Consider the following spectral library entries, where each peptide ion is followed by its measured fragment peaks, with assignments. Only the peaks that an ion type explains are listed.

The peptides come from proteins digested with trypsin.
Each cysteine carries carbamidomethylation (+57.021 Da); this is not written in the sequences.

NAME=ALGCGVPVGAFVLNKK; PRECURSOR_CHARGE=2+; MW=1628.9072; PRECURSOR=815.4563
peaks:
374.145  4 "internal GCGV"
389.248  9 "y3"
402.178  6 "b4"
459.196  12 "b5"
502.328  7 "y4"
530.270  48 "a6"
536.824  5 "y10++"
540.257  7 "b6-H2O"
558.265  35 "b6"
601.398  5 "y5"
655.317  2 "b7"
694.878  3 "y13++"
754.384  6 "b8"
876.528  9 "y8"
1055.629  5 "y10-NH3"
1072.652  52 "y10"
1445.784  16 "y14"
1558.876  5 "y15"
1629.907  100 "prec"
END
Est. probability: 0.99

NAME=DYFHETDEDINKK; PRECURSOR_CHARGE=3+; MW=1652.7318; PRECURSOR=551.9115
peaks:
243.142  4 "internal NK"
251.098  30 "a2"
309.177  4 "y5++"
373.701  8 "y6++"
389.245  7 "y3"
414.173  3 "internal FHE"
502.327  14 "y4"
515.220  4 "internal FHET"
600.333  5 "y5-NH3"
617.352  23 "y5"
679.317  8 "y11-H2O++"
692.260  7 "b5"
746.397  9 "y6"
793.315  4 "b6"
861.429  8 "y7"
908.341  9 "b7"
962.489  6 "y8"
1091.520  5 "y9"
1210.573  4 "y10-H2O"
1228.570  43 "y10"
1357.627  15 "y11-H2O"
1375.638  44 "y11"
1538.709  18 "y12"
1653.727  100 "prec"
END
Est. probability: 0.99